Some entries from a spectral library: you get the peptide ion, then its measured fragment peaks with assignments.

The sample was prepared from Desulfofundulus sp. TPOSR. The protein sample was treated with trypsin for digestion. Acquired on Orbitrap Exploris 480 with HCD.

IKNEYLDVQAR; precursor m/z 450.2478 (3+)
102.055 (765) [imm. E]
104.053 (150)
110.072 (245)
120.081 (186)
129.103 (706)
130.087 (328)
136.076 (515) [imm. Y]
147.114 (492)
167.094 (195)
171.150 (5347)
175.120 (210) [y1]
187.072 (3491)
187.107 (153)
195.089 (407)
199.145 (1423)
199.180 (147)
205.083 (609)
215.140 (258)
235.148 (267)
243.134 (435)
246.158 (226) [y2]
254.127 (216)
277.694 (831)
278.154 (148)
291.690 (428)
310.675 (295)
318.167 (198)
334.235 (924)
367.211 (193)
370.220 (151)
374.215 (776) [y3]
407.157 (216) [internal NEY]
422.213 (199)
433.210 (225)
469.288 (1372)
473.284 (776) [y4]
497.322 (323)
544.750 (179)
545.252 (194)
554.381 (518)
581.388 (236)
582.376 (2308)
587.352 (327)
588.313 (1740) [y5]
596.391 (556)
598.356 (230)
623.296 (240)
626.365 (1802)
648.335 (338) [b5]
667.464 (1194)
683.389 (524) [y6-H2O]
684.373 (615) [y6-NH3]
685.368 (211)
695.459 (3569)
701.234 (157)
701.396 (10000) [y6]
706.357 (312)
712.372 (254)
725.433 (1113)
763.365 (160)
782.455 (231)
800.465 (3452)
824.501 (343)
827.473 (235)
Confidence: 0.99

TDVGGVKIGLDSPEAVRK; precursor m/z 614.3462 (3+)
129.067 (649)
129.103 (4669) [y1-H2O]
136.076 (412)
147.114 (417) [y1]
171.077 (1919)
175.120 (495)
187.108 (495)
189.088 (3142) [a2]
214.120 (455) [internal VGG]
217.083 (8923) [b2]
285.194 (646) [internal GVK]
288.156 (449) [a3]
298.142 (367) [b3-H2O]
313.190 (357) [internal VGGV]
316.151 (1170) [b3]
342.217 (462) [internal GGVK]
350.213 (5412) [y6^2]
373.174 (422) [b4]
393.728 (2661) [y7^2]
402.284 (537) [y3]
455.300 (1733)
473.321 (1740) [y4]
496.300 (506)
527.318 (543)
529.260 (444) [b6]
536.305 (548)
536.650 (374)
536.797 (413)
542.319 (1659) [y16^3]
542.655 (1927) [y16^3+i]
554.368 (753)
571.323 (516)
580.668 (418)
592.839 (702) [y11^2]
602.363 (2217) [y5]
608.339 (843) [precursor-H2O^3]
625.407 (595)
656.887 (2184) [y12^2]
658.362 (510)
699.416 (5923) [y6]
706.416 (605) [y13^2]
734.933 (1452) [y14^2]
740.431 (1595)
748.933 (409)
754.444 (1081) [y15-H2O^2]
754.940 (1241) [y15-H2O^2+i]
763.442 (10000) [y15^2]
770.444 (668) [b8]
786.451 (3234) [y7]
804.476 (705)
812.976 (5834) [y16^2]
827.466 (1397) [b9]
839.507 (1178)
870.492 (1283) [y17^2]
901.476 (2396) [y8]
926.527 (642)
943.484 (495)
1014.566 (584) [y9]
1053.566 (485) [y10-H2O]
1055.578 (793) [b11]
1056.578 (942) [b11+i]
1071.586 (4159) [y10]
1142.616 (925) [b12]
1184.667 (2151) [y11]
Confidence: 0.99

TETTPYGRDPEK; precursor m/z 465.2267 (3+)
101.071 (313)
102.056 (524) [imm. E]
129.103 (5263) [y1-H2O]
129.115 (295) [imm. R]
130.087 (1377) [y1-NH3]
131.082 (570)
136.076 (455) [imm. Y]
140.071 (1286)
147.113 (1316) [y1]
157.098 (585)
159.077 (2984)
168.067 (690)
175.108 (975)
175.122 (694)
185.093 (1391)
200.140 (1342)
203.104 (6066) [a2]
213.088 (443) [b2-H2O]
227.104 (614)
230.114 (3671)
231.097 (2252) [b2]
249.162 (388)
273.159 (506)
274.189 (3636)
301.152 (1635)
314.136 (307) [b3-H2O]
314.694 (516)
350.213 (558)
373.209 (3143) [y3]
385.731 (1415)
386.715 (1042)
414.242 (2472)
438.875 (295)
439.199 (351)
455.763 (847)
459.225 (369) [precursor-H2O^3]
472.234 (332) [y8-H2O^2]
481.242 (6685) [y8^2]
500.285 (10000)
502.299 (368)
531.768 (1113) [y9^2]
551.271 (535)
582.289 (872) [y10^2]
589.276 (2288) [internal PYGRD]
628.380 (2027)
637.808 (432) [y11-H2O^2]
646.804 (353)
653.340 (464)
655.345 (1415)
675.373 (461)
690.320 (339)
699.418 (2493)
701.362 (979) [y6]
702.376 (328)
754.422 (299)
770.460 (994)
772.433 (387)
791.372 (1053)
815.369 (772)
816.386 (356)
827.476 (439)
833.384 (466)
864.424 (1317) [y7]
961.476 (3620) [y8]
Confidence: 0.99

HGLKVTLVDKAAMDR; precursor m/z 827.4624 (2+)
110.072 (2213) [imm. H]
124.403 (351)
124.514 (223)
129.103 (2031)
135.411 (354)
167.093 (355) [a2]
175.119 (3468) [y1]
195.088 (5328) [b2]
195.111 (222)
242.188 (418) [internal LK]
290.162 (2790) [b3-H2O]
299.209 (196) [internal GLK]
308.173 (4759) [b3]
323.249 (210)
325.197 (277)
398.278 (549) [internal GLKV]
418.260 (503) [b4-H2O]
421.190 (278) [y3]
436.269 (3299) [b4]
442.304 (238) [internal LKVT]
492.222 (713) [y4]
507.342 (696) [a5]
517.327 (4619) [b5-H2O]
535.337 (2050) [b5]
563.259 (1027) [y5]
612.405 (252)
618.372 (769) [b6-H2O]
636.382 (1167) [b6]
673.877 (927) [y12^2]
691.358 (5835) [y6]
721.468 (334)
730.424 (2327) [y13^2]
731.455 (689) [b7-H2O]
749.469 (1700) [b7]
749.920 (337) [y14-H2O^2]
758.933 (4597) [y14^2]
759.599 (243)
796.444 (233)
797.440 (584)
805.451 (335)
806.386 (2447) [y7]
809.942 (530)
818.458 (5314) [precursor-H2O^2]
831.519 (191) [b8-NH3]
848.539 (1450) [b8]
905.453 (2838) [y8]
963.567 (2669) [b9]
1018.537 (2794) [y9]
1075.564 (227)
1091.657 (203) [b10]
1102.559 (213) [y10-NH3]
1119.587 (10000) [y10]
1144.681 (241) [b11-H2O]
1162.707 (281) [b11]
1201.641 (294)
1218.657 (8152) [y11]
1234.759 (222)
1329.748 (350)
1346.338 (259)
1346.753 (5130) [y12]
1459.836 (1863) [y13]
1479.802 (1859) [b14]
1516.857 (1199) [y14]
1533.980 (191)
Confidence: 0.99